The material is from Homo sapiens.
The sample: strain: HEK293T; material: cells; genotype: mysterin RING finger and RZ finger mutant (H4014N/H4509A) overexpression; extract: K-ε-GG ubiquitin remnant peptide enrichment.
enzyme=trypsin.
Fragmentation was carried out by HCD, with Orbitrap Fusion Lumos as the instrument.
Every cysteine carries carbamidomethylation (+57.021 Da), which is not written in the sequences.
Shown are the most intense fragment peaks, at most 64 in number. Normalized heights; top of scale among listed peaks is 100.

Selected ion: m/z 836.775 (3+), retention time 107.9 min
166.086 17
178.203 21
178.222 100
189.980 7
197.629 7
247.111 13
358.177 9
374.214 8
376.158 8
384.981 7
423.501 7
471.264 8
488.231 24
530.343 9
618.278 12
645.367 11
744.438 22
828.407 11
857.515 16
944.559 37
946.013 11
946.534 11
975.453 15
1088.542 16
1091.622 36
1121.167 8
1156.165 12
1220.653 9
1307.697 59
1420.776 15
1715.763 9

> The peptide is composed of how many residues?
20 amino acid residues.

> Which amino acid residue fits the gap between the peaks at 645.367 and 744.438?
That is a gap of 99.071, so it matches valine (V) (residue mass 99.068).

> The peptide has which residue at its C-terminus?
Arginine, i.e. R.

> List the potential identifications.
1) VM[Oxidation]EELPLM[Oxidation]LLSEFSLVDK[GG]LR (high, 99%)

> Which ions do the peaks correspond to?
1307.697 [y10]; 944.559 [y7]; 1091.622 [y8]; 744.438 [y5]; 1088.542 [b9]; 857.515 [y6]; 975.453 [b8]; 1420.776 [y11]; 247.111 [b2]; 618.278 [b5]; 828.407 [b7]; 645.367 [y4]; 946.013 [y15++]; 1220.653 [y9]; 358.177 [int(PLM[Oxidation])]; 530.343 [y3]; 376.158 [b3]; 374.214 [int(LM[Oxidation]L)]; 471.264 [int(LPLM[Oxidation])]

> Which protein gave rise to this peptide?
E3 ubiquitin-protein ligase RNF213 (RNF213, Q63HN8), residues 1760 to 1779.